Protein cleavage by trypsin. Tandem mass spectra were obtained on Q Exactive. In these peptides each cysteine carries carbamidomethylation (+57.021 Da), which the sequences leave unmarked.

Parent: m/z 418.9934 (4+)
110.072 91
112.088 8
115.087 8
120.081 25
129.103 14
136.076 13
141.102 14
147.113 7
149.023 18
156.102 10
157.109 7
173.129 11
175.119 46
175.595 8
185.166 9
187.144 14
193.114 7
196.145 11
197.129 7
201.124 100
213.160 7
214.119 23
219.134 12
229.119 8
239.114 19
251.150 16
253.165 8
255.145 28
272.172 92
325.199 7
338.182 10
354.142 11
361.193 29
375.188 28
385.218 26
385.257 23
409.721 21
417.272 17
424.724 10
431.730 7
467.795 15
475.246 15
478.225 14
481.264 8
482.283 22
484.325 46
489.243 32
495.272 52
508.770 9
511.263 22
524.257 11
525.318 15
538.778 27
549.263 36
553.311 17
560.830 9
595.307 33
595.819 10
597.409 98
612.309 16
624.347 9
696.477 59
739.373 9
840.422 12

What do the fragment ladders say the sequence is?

The neutral mass is 1671.944 Da for the 4+ precursor at m/z 418.9934.

y-ion ladder, read starting at the C-terminus, from H2O plus a proton (19.018):
y1 175.119: +156.101 = R
y2 272.172: +97.053 = P
y3 385.257: +113.085 = L/I
y4 484.325: +99.068 = V
y5 597.409: +113.084 = L/I
y6 696.477: +99.068 = V
From the final y ion to the whole peptide (MH+): 976.47 = a gap that this step does not resolve

In the b series, reading runs from the N-terminus and begins at a proton (1.007):
b2 229.119: +228.112 = a mass that would fit D + L/I, or E + V, or M + P
b3 385.218: +156.099 = R
b5 553.311: +168.093 = a mass that would fit A + P
b6 624.347: +71.036 = A
b7 739.373: +115.026 = D
b8 840.422: +101.049 = T

Joining the ladders at b 840.422 and y 696.477: 137.06 = H

Reading, N- to C-terminus: [gap 228.112]R[gap 168.093]ADTHVLVLPR (unresolved stretches are given as masses). Each L may be isoleucine.

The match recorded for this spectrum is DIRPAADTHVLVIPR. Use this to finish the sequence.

- DI: calculated 228.111, observed 228.112
- PA: calculated 168.090, observed 168.093
Total: 1671.942 Da calculated, 1671.944 Da from the precursor.

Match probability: 0.99
Peak annotations: 175.119 -> y1 +R | 272.172 -> y2 +P | 385.257 -> y3 +I | 484.325 -> y4 +V | 597.409 -> y5 +L | 696.477 -> y6 +V | 417.272 -> y7^2 +H | 467.795 -> y8^2 +T | 560.830 -> y10^2 +AD | 482.283 -> y13^3 +RPA | 229.119 -> b2 +DI | 385.218 -> b3 +R | 193.114 -> b3^2 | 553.311 -> b5 +PA | 624.347 -> b6 +A | 739.373 -> b7 +D | 840.422 -> b8 +T | 489.243 -> b9^2 +H | 538.778 -> b10^2 +V | 157.109 -> y1-H2O | 255.145 -> y2-NH3 | 201.124 -> a2 | 525.318 -> a5 | 185.166 -> internal-VL-CO | 213.160 -> internal-VL | 239.114 -> internal-TH | 325.199 -> internal-RPA | 338.182 -> internal-THV | 354.142 -> internal-DTH | 110.072 -> imm H | 112.088 -> imm R-NH3